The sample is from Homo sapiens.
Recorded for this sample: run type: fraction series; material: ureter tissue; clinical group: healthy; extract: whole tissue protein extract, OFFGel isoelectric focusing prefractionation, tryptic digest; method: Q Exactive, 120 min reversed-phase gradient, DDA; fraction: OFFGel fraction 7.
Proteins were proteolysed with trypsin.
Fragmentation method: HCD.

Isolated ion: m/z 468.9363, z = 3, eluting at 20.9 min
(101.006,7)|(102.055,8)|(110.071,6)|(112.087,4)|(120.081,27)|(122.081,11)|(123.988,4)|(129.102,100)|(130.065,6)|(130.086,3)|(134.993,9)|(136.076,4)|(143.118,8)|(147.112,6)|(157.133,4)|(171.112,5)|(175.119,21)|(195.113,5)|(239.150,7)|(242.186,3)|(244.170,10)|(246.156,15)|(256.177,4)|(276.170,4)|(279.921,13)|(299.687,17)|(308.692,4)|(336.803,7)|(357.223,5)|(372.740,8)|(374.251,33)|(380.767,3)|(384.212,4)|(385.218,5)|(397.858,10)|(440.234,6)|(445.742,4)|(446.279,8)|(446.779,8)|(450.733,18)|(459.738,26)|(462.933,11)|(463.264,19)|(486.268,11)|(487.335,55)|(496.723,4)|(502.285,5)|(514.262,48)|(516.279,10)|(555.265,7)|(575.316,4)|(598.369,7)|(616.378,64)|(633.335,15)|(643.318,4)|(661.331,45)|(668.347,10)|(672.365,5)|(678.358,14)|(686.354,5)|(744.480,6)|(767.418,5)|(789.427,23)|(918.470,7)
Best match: VREEFKELKAR [very strong, 99%]
Formula: C62H105N19O18
Calculated mass: 1403.7885 Da
Error: -1.0 ppm
Explained intensity: 66%
Cleavages seen: 9 of 10
Organism: Homo sapiens
Precursor neutral mass: 1403.787 Da
Order not shown by the fragments: V1-R2
Fragment matches: 175.119 [y1+]; 246.156 [y2+]; 374.251 [y3+]; 487.335 [y4+]; 244.170 [y4++]; 616.378 [y5+]; 308.692 [y5++]; 744.480 [y6+]; 372.740 [y6++]; 575.316 [y9++]; 256.177 [b2+]; 385.218 [b3+]; 514.262 [b4+]; 661.331 [b5+]; 789.427 [b6+]; 918.470 [b7+]; 459.738 [b7++]; 516.279 [b8++]; 598.369 [y5-H2O+]; 299.687 [y5-H2O++]; 502.285 [y8-NH3++]; 239.150 [b2-NH3+]; 120.081 [b2-NH3++]; 643.318 [b5-H2O+]; 450.733 [b7-H2O++]; 357.223 [a3+]; 486.268 [a4+]; 633.335 [a5+]; 462.933 [precursor-H2O+++]; 463.264 [precursor-NH3+++]; 242.186 [internal-LK]; 276.170 [internal-FK]; 102.055 [Imm-E]; 112.087 [Imm-R-NH3]